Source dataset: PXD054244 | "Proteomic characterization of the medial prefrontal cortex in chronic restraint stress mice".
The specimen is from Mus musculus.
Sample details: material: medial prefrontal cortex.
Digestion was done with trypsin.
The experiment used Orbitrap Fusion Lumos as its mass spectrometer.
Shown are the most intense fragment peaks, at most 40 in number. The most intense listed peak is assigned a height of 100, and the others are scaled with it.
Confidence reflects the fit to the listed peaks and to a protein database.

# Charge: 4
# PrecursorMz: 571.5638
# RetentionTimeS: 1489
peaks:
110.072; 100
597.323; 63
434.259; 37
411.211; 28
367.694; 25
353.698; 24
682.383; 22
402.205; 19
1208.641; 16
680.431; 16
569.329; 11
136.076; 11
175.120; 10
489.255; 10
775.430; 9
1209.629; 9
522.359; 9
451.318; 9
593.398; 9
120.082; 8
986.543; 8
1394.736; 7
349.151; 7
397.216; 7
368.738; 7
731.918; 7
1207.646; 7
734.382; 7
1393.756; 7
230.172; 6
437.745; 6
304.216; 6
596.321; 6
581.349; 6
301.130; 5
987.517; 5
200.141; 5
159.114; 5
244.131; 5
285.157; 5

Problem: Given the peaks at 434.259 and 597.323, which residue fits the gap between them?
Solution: The residue matching the gap of 163.064 is tyrosine (Y), residue mass 163.063.

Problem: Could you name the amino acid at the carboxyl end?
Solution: Arginine, R.

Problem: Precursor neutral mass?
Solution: Mass (neutral) 2282.226 Da, computed as (m/z − 1.00728) × 4.

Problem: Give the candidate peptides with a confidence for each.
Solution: (+304.21)-EYHSVGVQVEDEK(+304.21)R, 99%

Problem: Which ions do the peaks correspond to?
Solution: y1 +R (175.120) | y2++ +K(+304.21) (304.216) | y3++ +E (368.738) | y9++ (682.383) | y10++ +V (731.918) | y11++ +S (775.430) | b1 +(+304.21)-E (434.259) | b2 +Y (597.323) | b3 +H (734.382) | b3++ (367.694) | b4++ +S (411.211) | b6++ +VG (489.255) | b4-H2O++ (402.205) | a2 (569.329) | SVG internal (244.131) | GVQ internal (285.157) | YH internal (301.130) | imm H (110.072) | imm Y (136.076)

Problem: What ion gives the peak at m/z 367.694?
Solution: mz=367.694; ion=b3++; description=the first 3 residues (EYH), charge 2+